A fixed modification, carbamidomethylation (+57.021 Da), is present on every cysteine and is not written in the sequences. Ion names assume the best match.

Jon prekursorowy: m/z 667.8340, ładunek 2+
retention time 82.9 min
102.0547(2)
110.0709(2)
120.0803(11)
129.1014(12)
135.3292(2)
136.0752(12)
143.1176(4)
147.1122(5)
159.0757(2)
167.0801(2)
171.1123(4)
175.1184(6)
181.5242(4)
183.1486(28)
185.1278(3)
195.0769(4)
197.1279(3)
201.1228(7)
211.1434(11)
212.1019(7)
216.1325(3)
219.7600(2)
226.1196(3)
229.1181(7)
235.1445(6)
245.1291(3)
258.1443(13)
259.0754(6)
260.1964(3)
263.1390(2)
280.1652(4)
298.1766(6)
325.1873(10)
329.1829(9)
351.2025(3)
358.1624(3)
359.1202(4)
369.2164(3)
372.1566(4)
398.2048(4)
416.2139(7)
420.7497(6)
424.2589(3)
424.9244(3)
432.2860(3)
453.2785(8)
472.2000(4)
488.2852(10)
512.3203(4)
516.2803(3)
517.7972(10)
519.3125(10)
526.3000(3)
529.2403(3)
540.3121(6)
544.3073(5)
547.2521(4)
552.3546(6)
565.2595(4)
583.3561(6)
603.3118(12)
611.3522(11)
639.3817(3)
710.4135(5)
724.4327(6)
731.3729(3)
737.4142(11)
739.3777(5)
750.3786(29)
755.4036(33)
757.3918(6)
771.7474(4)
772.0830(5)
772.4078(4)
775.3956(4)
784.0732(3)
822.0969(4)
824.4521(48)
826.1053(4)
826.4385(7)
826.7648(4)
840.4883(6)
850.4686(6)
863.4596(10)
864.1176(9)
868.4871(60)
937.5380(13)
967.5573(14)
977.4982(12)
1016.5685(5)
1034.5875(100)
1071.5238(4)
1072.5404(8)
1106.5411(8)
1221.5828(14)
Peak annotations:
- 750.38: y6
- 1221.58: y10
- 603.31: y5
- 977.50: y8
- 120.08: imm. F
- 488.29: y4
- 863.46: y7
- 1106.54: y9
- 229.12: b2
- 201.12: a2
- 175.12: y1
- 472.20: b4
- 358.16: b3
- 102.05: imm. E
Rank 1: IDENLFDDVVR, probability 99%
Explained intensity: 16%
Backbone bonds with an ion: 8 of 10
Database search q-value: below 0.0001
Protein match: M phase phosphoprotein MPP10, putative (TGME49_311410, A0A125YVF3)
Position in protein: 621-631
Species: Toxoplasma gondii
Order not shown by the fragments: D8-V10
Probably mixed in: SGLASKPNIVPISAFSTALK/3 at m/z 667.72, with y1 147.11, b3 258.14, y2 260.20, b4 329.18, b5 416.21, y5 519.31, b6 544.31, y7 737.41, b8 755.40, y8 824.45, b9 868.49, y9 937.54, b10 967.56, y10 1034.59

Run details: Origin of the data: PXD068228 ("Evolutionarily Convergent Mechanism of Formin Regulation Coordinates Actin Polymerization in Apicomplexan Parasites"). The sample was sourced from Toxoplasma gondii ME49. The proteins had been digested by trypsin. Acquisition was done on Orbitrap Eclipse.